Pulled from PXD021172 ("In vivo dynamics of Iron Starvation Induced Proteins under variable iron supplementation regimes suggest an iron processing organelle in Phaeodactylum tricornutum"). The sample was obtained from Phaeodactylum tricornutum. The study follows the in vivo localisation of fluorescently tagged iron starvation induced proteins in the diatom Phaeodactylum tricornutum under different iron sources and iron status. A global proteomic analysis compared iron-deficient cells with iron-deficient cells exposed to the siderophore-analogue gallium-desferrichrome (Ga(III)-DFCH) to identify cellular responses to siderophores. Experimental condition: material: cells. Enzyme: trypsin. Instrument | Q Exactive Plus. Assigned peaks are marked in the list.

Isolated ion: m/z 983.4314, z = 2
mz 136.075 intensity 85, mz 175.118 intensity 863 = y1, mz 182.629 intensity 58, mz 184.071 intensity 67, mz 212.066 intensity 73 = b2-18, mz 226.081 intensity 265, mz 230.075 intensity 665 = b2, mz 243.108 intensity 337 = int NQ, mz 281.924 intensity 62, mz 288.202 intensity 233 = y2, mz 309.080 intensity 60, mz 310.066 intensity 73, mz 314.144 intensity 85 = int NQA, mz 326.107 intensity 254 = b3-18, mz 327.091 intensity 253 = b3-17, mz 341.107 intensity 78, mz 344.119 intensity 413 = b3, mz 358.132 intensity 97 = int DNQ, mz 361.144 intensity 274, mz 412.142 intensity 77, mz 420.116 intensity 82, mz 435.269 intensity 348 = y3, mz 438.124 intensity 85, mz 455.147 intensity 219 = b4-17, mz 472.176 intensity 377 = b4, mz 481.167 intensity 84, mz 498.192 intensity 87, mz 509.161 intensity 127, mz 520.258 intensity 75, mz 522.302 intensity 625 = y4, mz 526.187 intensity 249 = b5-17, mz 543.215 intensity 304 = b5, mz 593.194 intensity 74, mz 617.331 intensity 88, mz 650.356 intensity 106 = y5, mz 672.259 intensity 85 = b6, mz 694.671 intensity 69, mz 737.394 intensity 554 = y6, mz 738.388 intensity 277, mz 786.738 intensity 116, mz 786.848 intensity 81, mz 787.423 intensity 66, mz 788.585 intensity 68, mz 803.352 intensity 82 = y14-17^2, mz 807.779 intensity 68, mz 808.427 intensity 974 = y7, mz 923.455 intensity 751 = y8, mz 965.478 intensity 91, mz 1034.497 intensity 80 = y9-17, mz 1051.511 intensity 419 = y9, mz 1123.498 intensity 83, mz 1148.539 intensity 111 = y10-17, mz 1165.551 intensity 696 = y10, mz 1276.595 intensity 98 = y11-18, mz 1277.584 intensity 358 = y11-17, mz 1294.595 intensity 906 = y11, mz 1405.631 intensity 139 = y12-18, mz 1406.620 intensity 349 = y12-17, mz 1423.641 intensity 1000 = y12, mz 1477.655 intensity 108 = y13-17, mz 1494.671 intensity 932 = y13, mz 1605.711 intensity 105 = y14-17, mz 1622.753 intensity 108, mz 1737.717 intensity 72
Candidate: NDNQAEENQDASQSFLR
Estimated confidence: 99%
Close rivals: n/a
Modified residues: none | Calculated mass: 1964.8460 Da | Precursor mass error: +1.1 ppm | Matched intensity: 82% | Bonds covered: 15 of 16 | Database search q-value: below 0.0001 | Neutral mass: 1964.848 Da | Residues the ladder does not order: N1-D2